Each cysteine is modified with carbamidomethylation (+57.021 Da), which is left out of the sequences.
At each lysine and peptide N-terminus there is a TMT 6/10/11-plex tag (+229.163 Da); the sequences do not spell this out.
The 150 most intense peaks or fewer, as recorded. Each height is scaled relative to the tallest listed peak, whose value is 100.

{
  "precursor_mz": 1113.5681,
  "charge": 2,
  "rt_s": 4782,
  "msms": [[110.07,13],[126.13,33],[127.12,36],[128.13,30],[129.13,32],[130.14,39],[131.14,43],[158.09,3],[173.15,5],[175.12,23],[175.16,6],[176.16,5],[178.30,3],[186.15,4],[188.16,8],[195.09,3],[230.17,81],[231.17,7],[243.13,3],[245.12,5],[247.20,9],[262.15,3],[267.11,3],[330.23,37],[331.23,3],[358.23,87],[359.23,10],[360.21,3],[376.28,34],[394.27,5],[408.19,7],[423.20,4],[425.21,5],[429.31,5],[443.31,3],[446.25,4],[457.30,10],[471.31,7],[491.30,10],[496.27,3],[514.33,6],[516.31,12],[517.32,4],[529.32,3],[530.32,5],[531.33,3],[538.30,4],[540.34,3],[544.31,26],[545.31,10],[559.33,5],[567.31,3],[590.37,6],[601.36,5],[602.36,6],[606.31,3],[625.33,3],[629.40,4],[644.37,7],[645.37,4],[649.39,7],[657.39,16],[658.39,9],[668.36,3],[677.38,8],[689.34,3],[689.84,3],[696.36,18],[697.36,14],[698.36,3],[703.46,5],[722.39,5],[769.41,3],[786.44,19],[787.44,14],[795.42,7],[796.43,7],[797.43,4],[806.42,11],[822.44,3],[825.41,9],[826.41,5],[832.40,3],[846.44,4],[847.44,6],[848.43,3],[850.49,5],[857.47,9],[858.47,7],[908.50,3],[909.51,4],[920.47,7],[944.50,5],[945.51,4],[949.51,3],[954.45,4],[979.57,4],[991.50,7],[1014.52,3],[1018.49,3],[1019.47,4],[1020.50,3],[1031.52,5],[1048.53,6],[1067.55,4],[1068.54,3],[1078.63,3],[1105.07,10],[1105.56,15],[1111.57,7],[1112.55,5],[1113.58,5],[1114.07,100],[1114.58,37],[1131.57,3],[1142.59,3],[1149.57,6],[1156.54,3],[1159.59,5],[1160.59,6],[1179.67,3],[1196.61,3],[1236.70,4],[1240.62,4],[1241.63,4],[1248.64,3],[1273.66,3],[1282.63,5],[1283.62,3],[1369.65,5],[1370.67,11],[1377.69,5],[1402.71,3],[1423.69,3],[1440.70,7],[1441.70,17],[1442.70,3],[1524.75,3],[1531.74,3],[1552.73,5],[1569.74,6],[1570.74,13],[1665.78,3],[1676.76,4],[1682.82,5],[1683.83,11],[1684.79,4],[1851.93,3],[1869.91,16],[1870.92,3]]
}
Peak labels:
* 358.23 = b1
* 230.17 = whole tag
* 131.14 = reporter ion
* 130.14 = reporter ion
* 330.23 = a1
* 127.12 = reporter ion
* 126.13 = reporter ion
* 129.13 = reporter ion
* 128.13 = reporter ion
* 544.31 = b2
* 175.12 = y1
* 786.44 = b4
* 696.36 = y6
* 657.39 = b3
* 787.44 = b4 iso1
* 697.36 = y6 iso1
* 516.31 = a2
* 359.23 = b1 iso1
* 545.31 = b2 iso1
* 658.39 = b3 iso1
* 857.47 = b5
* 825.41 = y7
* 1440.70 = y13
* 858.47 = b5 iso1
* 408.19 = y3-NH3
* 231.17 = whole tag iso1
* 1569.74 = y14
* 1160.59 = b8 iso1
* 245.12 = y2-NH3
* 944.50 = b6
* 1369.65 = y12
* 1159.59 = b8
* 1282.63 = y11
* 425.21 = y3
* 1682.82 = y15
* 1031.52 = b7
* 826.41 = y7 iso1
* 1552.73 = y14-NH3
* 629.40 = a3
* 954.45 = y8
* 945.51 = b6 iso1
* 517.32 = a2 iso1
* 538.30 = y4
* 1067.55 = y9
* 158.09 = y1-NH3
* 262.15 = y2
* 1283.62 = y11 iso1
* 331.23 = a1 iso1
* 1423.69 = y13-NH3
* 769.41 = b4-NH3
* 243.13 = int LE
* 625.33 = y5
* 1665.78 = y15-NH3
Call: QWLEASSQLEEASIYSR
Confidence: 99%
Chemical formula: C95[13C]4H153N24[15N]O33
Error: +2.2 ppm
Explained intensity: 53%
Backbone bonds with an ion: 16 of 16
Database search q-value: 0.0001
Neutral mass: 2225.122 Da

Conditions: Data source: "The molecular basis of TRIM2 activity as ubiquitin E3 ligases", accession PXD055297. The study's record names Homo sapiens and Mus musculus. Digest: trypsin. Dissociation method: HCD.